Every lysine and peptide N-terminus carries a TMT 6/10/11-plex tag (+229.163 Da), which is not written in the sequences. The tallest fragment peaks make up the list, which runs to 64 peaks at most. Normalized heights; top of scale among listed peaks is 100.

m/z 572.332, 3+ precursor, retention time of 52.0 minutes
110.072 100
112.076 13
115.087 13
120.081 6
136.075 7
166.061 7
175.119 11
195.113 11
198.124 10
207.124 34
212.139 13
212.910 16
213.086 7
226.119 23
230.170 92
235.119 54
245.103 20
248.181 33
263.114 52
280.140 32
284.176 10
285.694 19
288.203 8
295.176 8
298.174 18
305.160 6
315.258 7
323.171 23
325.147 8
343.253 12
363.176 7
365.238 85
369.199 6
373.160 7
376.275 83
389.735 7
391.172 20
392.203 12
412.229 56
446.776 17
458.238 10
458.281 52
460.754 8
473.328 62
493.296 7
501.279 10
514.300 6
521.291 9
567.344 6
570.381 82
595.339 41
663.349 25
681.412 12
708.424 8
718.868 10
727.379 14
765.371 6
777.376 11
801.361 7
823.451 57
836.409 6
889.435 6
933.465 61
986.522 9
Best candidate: LDHLDPPQPPK
P(correct): 99%
Also possible: none in contention
Calculated monoisotopic mass: 1713.9820 Da
Intensity explained: 54%
Organism: Equus caballus
Peak labels: 110.072 imm(H), 230.170 intact tag, 376.275 y1, 570.381 y3, 473.328 y2, 823.451 b5, 412.229 b5^2, 458.281 b2, 595.339 b3, 226.119 int PQ, 323.171 int PPQ, 285.694 y3^2, 298.174 b3^2, 446.776 y6^2, 681.412 y4-NH3, 343.253 b1, 195.113 int PP, 198.124 int PQ-CO, 708.424 b4, 460.754 b6^2, 315.258 a1, 213.086 int DP, 389.735 y5-NH3^2, 567.344 a3

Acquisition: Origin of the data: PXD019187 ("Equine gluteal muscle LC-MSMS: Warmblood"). organism=Equus caballus. Conditions of this sample: strain: Warmblood; material: gluteus medius muscle; mixed groups: myofibrillar myopathy and control horses in one TMT10 set; extract: RIPA buffer protein extract, tryptic peptides. Proteins were subjected to digestion with trypsin. Instrument = Q Exactive HF.